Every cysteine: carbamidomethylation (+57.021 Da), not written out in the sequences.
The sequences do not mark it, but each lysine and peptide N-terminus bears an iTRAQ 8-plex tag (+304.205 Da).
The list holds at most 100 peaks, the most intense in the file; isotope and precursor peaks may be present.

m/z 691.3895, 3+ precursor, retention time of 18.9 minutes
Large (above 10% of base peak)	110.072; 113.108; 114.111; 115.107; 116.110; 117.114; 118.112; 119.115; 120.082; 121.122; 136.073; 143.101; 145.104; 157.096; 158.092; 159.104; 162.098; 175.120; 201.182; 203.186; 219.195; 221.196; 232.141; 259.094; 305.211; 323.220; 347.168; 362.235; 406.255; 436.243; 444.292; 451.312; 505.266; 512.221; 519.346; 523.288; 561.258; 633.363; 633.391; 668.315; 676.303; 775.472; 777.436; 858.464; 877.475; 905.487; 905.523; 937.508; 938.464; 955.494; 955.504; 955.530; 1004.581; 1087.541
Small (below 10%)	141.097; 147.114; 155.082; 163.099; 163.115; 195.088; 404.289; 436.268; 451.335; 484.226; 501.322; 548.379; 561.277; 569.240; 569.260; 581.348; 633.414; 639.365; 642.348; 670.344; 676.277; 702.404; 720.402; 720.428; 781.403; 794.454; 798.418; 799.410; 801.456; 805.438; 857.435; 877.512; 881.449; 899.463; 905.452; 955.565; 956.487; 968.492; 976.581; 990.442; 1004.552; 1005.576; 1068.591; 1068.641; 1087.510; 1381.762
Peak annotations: 175.120 [y1], 444.292 [y4], 581.348 [y5], 858.464 [y8], 955.504 [y9], 1068.591 [y10], 720.402 [y14++], 406.255 [b1], 519.346 [b2], 633.391 [b3], 720.428 [b4], 777.436 [b5], 905.487 [b6], 1004.581 [b7], 158.092 [y1-NH3], 702.404 [b4-H2O], 110.072 [H immonium], 136.073 [Y immonium], 305.211 [tag ion], 113.108 [tag reporter], 114.111 [tag reporter], 115.107 [tag reporter], 116.110 [tag reporter], 117.114 [tag reporter], 118.112 [tag reporter], 119.115 [tag reporter], 121.122 [tag reporter], 1005.576 [b7 iso1]
Ranking:
- TLNSGQVIPGYGHGVLR (99%)
Molecular formula: C85[13C]7H150N27[15N]O26
Calculated mass: 2071.1481 Da
Explained intensity: 35%
Bonds covered: 12 of 16
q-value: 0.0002

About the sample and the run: The sample analysed here came from Arachis hypogaea. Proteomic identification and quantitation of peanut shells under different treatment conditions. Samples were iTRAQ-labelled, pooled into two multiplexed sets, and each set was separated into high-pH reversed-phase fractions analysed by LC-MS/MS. Sample conditions: run type: fraction series; material: shell; extract: high-pH reversed-phase peptide fraction; itraq channels: mixed treatment conditions. Proteolysis: trypsin. Data acquired on TripleTOF 5600.